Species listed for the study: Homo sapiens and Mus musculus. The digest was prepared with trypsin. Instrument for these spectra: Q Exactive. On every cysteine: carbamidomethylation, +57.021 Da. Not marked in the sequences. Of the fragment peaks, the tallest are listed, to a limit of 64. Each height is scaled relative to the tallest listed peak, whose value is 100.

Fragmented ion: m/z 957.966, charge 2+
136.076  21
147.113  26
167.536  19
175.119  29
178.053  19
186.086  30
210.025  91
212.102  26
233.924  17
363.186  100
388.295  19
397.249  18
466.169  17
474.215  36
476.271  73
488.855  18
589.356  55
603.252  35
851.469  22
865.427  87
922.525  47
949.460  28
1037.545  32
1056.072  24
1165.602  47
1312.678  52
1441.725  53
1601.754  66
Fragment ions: y1 (147.113); y3 (363.186); y4 (476.271); y5 (589.356); y8 (922.525); y9 (1037.545); y10 (1165.602); y11 (1312.678); y12 (1441.725); y13 (1601.754); y14²⁺ (865.427); b2 (186.086); b4 (474.215); b5 (603.252); p-NH3²⁺ (949.460); immonium Y (136.076)
Potential peptides:
1) GQKCEFQDAYVLLSEK, secure, 99%
Elemental formula: C84H131N21O28S | Matched intensity: 71% | Bond coverage: 11 of 15 | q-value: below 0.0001 | Neutral mass: 1913.917 Da | Stretches of unproven order: G1-Q2, A9-V11, S14-E15